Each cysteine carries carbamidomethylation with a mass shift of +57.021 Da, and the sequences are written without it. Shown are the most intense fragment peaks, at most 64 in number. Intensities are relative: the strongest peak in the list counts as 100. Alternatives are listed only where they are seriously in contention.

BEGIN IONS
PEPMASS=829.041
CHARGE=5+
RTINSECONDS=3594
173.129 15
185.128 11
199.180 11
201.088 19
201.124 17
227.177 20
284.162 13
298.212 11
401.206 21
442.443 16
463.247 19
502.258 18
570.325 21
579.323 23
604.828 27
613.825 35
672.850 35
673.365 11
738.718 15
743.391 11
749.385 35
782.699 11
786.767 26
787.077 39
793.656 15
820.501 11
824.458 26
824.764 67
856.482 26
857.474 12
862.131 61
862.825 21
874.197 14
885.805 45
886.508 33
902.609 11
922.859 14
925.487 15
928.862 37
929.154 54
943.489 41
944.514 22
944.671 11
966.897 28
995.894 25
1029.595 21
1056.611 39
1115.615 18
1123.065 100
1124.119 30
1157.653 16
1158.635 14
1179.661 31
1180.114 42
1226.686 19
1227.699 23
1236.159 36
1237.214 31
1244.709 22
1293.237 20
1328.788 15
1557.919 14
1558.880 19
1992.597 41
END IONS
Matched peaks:
b2: 201.088
AII internal: 298.212
b4: 401.206
b9-H2O++: 463.247
b11++: 579.323
b12-H2O++: 613.825
y11++: 672.850
y13-H2O++: 749.385
y22+++: 862.131
y23+++: 885.805
b9-H2O: 925.487
b9: 943.489
y19++: 1123.065
y21++: 1236.159
Proposed sequence: EAVTRAVESITSLEAIIIPYRVDVGNPEESLEM(ox)PLRK (high)
Elemental formula: C181H302N48O60S; Monoisotopic mass: 4140.1777 Da; Cleavages seen: 9 of 36; Taxon: Homo sapiens; Order not fixed by the main ion series: E1-A2, V3-T4, R5-S9, I10-T11, S12-E14, P19-N26, P27-K37

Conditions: The material is from Homo sapiens. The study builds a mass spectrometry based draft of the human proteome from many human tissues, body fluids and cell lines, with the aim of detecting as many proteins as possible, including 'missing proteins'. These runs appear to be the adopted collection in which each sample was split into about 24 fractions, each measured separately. Digestion of the proteins employed trypsin. Fragment ions were generated by HCD.